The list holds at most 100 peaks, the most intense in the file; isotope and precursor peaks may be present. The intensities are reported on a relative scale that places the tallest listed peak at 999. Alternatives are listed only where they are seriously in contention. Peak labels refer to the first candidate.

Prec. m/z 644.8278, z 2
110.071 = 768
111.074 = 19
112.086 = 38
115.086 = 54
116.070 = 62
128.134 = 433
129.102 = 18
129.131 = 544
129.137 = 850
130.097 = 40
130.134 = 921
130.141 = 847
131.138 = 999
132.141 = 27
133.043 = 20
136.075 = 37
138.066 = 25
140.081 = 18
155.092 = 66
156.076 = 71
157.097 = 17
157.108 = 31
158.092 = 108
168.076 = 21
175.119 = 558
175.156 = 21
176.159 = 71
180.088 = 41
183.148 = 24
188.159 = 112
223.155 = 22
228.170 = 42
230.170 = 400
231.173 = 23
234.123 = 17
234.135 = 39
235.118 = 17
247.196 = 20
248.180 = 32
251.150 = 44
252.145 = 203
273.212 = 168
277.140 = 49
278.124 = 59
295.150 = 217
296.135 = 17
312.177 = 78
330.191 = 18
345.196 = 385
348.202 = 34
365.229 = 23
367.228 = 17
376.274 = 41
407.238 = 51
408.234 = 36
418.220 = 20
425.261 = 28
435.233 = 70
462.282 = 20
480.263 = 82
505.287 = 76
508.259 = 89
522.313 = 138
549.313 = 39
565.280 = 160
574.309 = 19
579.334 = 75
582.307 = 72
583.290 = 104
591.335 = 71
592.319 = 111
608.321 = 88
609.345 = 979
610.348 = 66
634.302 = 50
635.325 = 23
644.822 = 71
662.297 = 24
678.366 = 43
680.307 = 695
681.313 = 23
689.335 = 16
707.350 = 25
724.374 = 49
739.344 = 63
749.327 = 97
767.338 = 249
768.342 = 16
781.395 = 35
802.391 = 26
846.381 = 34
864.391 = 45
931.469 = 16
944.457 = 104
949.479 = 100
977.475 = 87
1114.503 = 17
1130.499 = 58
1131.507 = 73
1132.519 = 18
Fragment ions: 110.071 H immonium, 111.074 H immonium+i, 112.086 R-NH3 immonium, 128.134 reporter, 129.131 reporter, 129.137 reporter, 130.134 reporter, 130.141 reporter, 131.138 reporter, 132.141 reporter+i, 136.075 Y immonium, 157.108 y1-H2O, 158.092 y1-NH3, 175.119 y1, 223.155 internal-LH-CO, 230.170 cleaved tag, 231.173 cleaved tag+i, 251.150 internal-LH, 295.150 y2-NH3, 312.177 y2, 345.196 b1, 348.202 internal-PLH, 408.234 y3-NH3, 425.261 y3, 435.233 internal-SPLH, 480.263 a2, 505.287 y4-NH3, 508.259 b2, 522.313 y4, 565.280 b3, 591.335 y5-H2O, 592.319 y5-NH3, 609.345 y5, 610.348 y5+i, 644.822 p(2+), 662.297 b4-H2O, 680.307 b4, 681.313 b4+i, 707.350 y6-NH3, 724.374 y6, 739.344 a5, 749.327 b5-H2O, 767.338 b5, 768.342 b5+i, 781.395 y7, 846.381 b6-H2O, 864.391 b6, 944.457 y8, 949.479 a7, 977.475 b7
Proposed sequence: [TMT6plex]-DYGN[Deamidated]SPLHR
Probability correct: 0.99
Mods: a TMT 6/10/11-plex tag on the N-terminus and deamidation on N4 | Calculated monoisotopic mass: 1287.6411 Da | Error: -0.0 ppm | Share of listed intensity explained: 83% | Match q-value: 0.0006 | Species: Homo sapiens | Measured neutral mass: 1287.641 Da

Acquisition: The biological source of the sample is Homo sapiens. The digestion used trypsin. The instrument was Q Exactive.